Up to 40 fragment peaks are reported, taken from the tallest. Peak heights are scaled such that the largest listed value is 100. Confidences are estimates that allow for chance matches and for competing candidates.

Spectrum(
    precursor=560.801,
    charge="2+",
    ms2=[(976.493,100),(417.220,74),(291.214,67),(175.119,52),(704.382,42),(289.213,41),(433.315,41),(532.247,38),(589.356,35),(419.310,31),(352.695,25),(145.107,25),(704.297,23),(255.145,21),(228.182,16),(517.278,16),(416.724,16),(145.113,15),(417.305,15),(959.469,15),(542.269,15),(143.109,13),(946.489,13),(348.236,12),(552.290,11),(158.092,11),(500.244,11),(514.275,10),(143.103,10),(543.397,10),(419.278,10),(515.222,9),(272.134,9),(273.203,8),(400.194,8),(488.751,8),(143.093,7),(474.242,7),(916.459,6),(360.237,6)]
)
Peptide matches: {"[+144.1021]-K[+144.1021]GDDQNR": "95%"}
PTMs: an iTRAQ 4-plex tag on the N-terminus and an iTRAQ 4-plex tag on K1
Molecular formula: C39[13C]6H77N15[15N]2O16
Monoisotopic mass: 1119.5876 Da
Explained intensity: 42%
Bond coverage: 5 of 6
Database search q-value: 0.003
Organism: Mus musculus
Fragment matches:
175.12 y1
417.22 y3
532.25 y4
704.30 y6
417.31 b1
589.36 b3
704.38 b4
352.70 b4^2+
416.72 b5^2+
946.49 b6
158.09 y1-17
272.13 y2-17
400.19 y3-17
515.22 y4-17
552.29 p-17^2+

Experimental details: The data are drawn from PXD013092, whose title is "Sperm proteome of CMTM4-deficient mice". Origin (species): Mus musculus. The sample: material: sperm; itraq mix: Cmtm4 knockout and wild type. Protein digestion was performed with trypsin. The instrument was Q Exactive.